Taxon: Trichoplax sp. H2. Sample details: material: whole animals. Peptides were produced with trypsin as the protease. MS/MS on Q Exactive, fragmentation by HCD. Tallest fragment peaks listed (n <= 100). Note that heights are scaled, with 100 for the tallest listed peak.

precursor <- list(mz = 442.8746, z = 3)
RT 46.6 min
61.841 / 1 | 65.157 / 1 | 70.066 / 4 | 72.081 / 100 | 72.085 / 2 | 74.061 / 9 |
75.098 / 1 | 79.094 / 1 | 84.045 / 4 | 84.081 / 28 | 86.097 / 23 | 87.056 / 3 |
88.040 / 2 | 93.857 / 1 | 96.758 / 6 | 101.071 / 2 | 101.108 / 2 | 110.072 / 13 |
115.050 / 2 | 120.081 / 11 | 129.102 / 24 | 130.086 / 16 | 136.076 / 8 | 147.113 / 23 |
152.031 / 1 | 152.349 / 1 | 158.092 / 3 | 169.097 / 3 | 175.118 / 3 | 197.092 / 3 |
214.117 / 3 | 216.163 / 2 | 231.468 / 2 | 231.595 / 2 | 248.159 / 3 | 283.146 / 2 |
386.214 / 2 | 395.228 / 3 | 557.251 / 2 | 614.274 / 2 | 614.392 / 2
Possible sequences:
1. VNASC(+57.02)REDFTK (prob. 98%)
Modifications: carbamidomethylation on C5
Theoretical neutral mass: 1325.6034 Da
Precursor error: -1.1 ppm
Share of listed intensity explained: 73%
Backbone bonds with an ion: 5 of 10
Protein match: NADH dehydrogenase [ubiquinone] 1 alpha subcomplex subunit 8 (TRIADDRAFT_7491, B3RMC1)
Neutral mass: 1325.602 Da
Order not shown by the fragments: A3-D8
Annotation: y1+ = 147.113, y1++ = 74.061, y2+ = 248.159, y3+ = 395.228, y9++ = 557.251, y10++ = 614.274, b2+ = 214.117, y1-H2O+ = 129.102, y1-NH3+ = 130.086, b2-NH3+ = 197.092, imm. V = 72.081, imm. E-H2O = 84.045, imm. K-NH3 = 84.081, imm. N = 87.056, imm. D = 88.040, imm. K = 101.108, imm. F = 120.081